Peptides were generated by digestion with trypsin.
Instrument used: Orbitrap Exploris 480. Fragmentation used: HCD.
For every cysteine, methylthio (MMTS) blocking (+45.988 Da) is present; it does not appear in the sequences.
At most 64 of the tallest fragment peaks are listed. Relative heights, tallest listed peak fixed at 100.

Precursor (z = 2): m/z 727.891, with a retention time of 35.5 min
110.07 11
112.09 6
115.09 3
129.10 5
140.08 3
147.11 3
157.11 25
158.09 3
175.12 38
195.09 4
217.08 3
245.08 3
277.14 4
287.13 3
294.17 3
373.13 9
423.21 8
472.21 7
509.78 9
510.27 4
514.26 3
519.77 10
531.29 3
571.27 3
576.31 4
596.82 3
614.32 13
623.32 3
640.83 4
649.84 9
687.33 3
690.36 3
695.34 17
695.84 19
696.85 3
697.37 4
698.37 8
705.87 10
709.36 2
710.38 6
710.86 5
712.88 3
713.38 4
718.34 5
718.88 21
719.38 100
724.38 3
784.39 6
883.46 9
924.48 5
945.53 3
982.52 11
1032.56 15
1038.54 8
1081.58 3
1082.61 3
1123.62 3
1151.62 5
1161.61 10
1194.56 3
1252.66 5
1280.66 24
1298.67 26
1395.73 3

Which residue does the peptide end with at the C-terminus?
R (arginine).

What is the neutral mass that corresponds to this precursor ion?
Neutral mass = 2 × (m/z − 1.00728) = 1453.767 Da.

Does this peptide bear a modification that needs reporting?
No, none.

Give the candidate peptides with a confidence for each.
#1 RHESLTSLNLER (prob. 99%)

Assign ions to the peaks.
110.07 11 imm. H
112.09 6 imm. R-NH3
115.09 3 ?
129.10 5 ?
140.08 3 ?
147.11 3 ?
157.11 25 y(1)-H2O
158.09 3 y(1)-NH3
175.12 38 y(1)
195.09 4 ?
217.08 3 int(ES)
245.08 3 ?
277.14 4 b(2)-NH3
287.13 3 y(2)-NH3
294.17 3 b(2)
373.13 9 ?
423.21 8 b(3)
472.21 7 ?
509.78 9 ?
510.27 4 ?
514.26 3 y(4)-NH3
519.77 10 b(9)²⁺
531.29 3 y(4)
571.27 3 ?
576.31 4 b(10)²⁺
596.82 3 ?
614.32 13 ?
623.32 3 ?
640.83 4 b(11)²⁺
649.84 9 y(11)²⁺
687.33 3 ?
690.36 3 ?
695.34 17 ?
695.84 19 ?
696.85 3 ?
697.37 4 ?
698.37 8 ?
705.87 10 ?
709.36 2 ?
710.38 6 ?
710.86 5 ?
712.88 3 ?
713.38 4 ?
718.34 5 ?
718.88 21 p-H2O²⁺
719.38 100 p-NH3²⁺
724.38 3 b(6)
784.39 6 ?
883.46 9 ?
924.48 5 b(8)
945.53 3 y(8)
982.52 11 ?
1032.56 15 y(9)
1038.54 8 b(9)
1081.58 3 ?
1082.61 3 ?
1123.62 3 a(10)
1151.62 5 b(10)
1161.61 10 y(10)
1194.56 3 ?
1252.66 5 a(11)
1280.66 24 b(11)
1298.67 26 y(11)
1395.73 3 ?

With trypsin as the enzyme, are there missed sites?
The enzyme failed to cut after R1, giving a count of 1.

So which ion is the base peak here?
Peak at m/z 719.38, assigned p-NH3²⁺: the whole peptide after loss of ammonia.